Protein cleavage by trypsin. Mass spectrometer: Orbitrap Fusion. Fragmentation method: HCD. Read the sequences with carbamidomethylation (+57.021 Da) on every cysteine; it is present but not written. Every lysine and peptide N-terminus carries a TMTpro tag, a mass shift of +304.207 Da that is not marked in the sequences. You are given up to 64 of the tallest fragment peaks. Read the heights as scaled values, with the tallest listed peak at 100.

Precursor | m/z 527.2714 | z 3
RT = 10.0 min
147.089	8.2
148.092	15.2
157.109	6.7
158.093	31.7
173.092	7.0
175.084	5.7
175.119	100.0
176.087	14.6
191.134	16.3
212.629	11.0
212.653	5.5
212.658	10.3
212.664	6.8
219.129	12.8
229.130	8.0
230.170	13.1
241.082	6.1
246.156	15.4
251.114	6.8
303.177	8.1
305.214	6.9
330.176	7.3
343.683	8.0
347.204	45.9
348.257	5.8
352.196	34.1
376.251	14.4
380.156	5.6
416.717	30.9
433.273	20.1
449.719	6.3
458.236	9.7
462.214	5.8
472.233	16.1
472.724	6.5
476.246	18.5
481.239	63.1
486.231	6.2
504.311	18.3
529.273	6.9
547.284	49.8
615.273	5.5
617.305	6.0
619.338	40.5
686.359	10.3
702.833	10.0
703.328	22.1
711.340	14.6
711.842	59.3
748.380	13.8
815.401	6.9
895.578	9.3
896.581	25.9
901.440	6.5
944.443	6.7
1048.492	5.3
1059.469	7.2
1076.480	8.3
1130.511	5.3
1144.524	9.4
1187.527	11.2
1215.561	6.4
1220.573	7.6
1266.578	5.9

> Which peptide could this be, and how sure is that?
{"AGADEERAETAR": "99%"}

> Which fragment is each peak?
175.119 → y1
246.156 → y2
347.204 → y3
476.246 → y4
547.284 → y5
352.196 → y6++
416.717 → y7++
481.239 → y8++
376.251 → b1
433.273 → b2
504.311 → b3
619.338 → b4
748.380 → b5
617.305 → b9++
157.109 → y1-H2O
158.093 → y1-NH3
229.130 → y2-NH3
330.176 → y3-NH3
458.236 → y4-H2O
529.273 → y5-H2O
686.359 → y6-NH3
343.683 → y6-NH3++
815.401 → y7-NH3
944.443 → y8-NH3
472.233 → y8-H2O++
472.724 → y8-NH3++
1059.469 → y9-NH3
1130.511 → y10-NH3
1187.527 → y11-NH3
348.257 → a1
173.092 → internal TA
486.231 → internal EERA
305.214 → intact tag

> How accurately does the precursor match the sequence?
With a calculated m/z of 527.2714, the error comes to +0.1 ppm.

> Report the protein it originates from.
T-complex protein 1 subunit beta (Cct2, Q5XIM9), residues 14 to 25.

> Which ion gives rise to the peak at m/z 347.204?
m/z 347.204 is y3: the last 3 residues (TAR), charge 1+.

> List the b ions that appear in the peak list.
b1, b2, b3, b4, b5 and b9.